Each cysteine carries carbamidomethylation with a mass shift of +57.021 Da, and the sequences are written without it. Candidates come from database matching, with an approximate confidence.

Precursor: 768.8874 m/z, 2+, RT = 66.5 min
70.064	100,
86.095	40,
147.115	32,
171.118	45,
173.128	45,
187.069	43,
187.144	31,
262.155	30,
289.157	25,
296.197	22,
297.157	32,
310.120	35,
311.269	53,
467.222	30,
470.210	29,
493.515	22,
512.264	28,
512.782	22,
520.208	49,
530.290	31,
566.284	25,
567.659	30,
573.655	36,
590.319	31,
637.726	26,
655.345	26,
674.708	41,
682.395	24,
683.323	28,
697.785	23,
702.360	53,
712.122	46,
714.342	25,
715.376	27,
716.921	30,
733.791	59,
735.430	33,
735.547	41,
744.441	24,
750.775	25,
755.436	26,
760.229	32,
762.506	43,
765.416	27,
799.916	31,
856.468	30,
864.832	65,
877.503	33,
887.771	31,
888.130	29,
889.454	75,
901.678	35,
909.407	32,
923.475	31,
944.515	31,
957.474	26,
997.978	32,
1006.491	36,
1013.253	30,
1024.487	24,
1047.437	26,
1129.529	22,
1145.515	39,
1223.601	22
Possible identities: none found
Neutral mass: 1535.760 Da

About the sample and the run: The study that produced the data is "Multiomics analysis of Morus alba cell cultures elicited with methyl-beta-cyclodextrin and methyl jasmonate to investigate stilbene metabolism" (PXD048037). Sample source (organism): Morus alba. Sample details: material: suspension culture cells; extract: total protein, phenol extraction, tryptic digest. Protein digestion was performed with trypsin. Fragmentation by CID; spectra measured on 6550 iFunnel Q-TOF LC/MS.